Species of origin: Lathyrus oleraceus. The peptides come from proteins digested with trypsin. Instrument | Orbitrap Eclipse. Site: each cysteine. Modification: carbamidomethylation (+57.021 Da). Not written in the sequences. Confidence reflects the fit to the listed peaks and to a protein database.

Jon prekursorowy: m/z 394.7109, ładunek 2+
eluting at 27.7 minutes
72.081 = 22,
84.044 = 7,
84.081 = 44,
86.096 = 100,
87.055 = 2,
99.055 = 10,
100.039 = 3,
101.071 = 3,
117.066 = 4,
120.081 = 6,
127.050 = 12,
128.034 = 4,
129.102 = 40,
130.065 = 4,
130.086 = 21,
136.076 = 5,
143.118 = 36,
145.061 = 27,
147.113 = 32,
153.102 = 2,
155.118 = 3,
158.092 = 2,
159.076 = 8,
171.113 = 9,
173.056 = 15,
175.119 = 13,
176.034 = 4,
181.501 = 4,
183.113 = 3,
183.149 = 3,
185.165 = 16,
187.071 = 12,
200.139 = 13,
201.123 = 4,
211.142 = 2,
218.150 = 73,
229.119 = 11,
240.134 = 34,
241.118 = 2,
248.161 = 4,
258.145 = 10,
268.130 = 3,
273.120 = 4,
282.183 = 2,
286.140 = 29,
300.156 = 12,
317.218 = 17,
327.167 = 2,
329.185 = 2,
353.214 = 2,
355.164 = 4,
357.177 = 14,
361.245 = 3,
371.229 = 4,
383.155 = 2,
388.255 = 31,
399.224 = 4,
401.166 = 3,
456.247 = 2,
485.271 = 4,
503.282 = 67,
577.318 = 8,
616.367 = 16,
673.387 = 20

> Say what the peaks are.
- imm(V), 72.081
- imm(K-NH3), 84.081
- imm(L/I), 86.096
- y1-H2O, 129.102
- y1-NH3, 130.086
- GL-CO internal, 143.118
- a2, 145.061
- y1, 147.113
- DA-CO internal, 159.076
- GL internal, 171.113
- b2, 173.056
- DA internal, 187.071
- y2-H2O, 200.139
- y2-NH3, 201.123
- y2, 218.150
- LD internal, 229.119
- a3, 258.145
- b3-H2O, 268.130
- b3, 286.140
- LDA internal, 300.156
- y3, 317.218
- GLDA internal, 357.177
- y4-NH3, 371.229
- b4-H2O, 383.155
- y4, 388.255
- LDAV internal, 399.224
- b4, 401.166
- y5-H2O, 485.271
- y5, 503.282
- y6, 616.367
- y7, 673.387

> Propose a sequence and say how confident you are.
N(deam)GLDAVAK
Assignment confidence: 0.99
Next best: none

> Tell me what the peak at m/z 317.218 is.
m/z 317.218 is identified as y3, representing the last 3 residues (VAK), charge 1+.

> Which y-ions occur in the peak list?
y1, y2, y3, y4, y5, y6 and y7.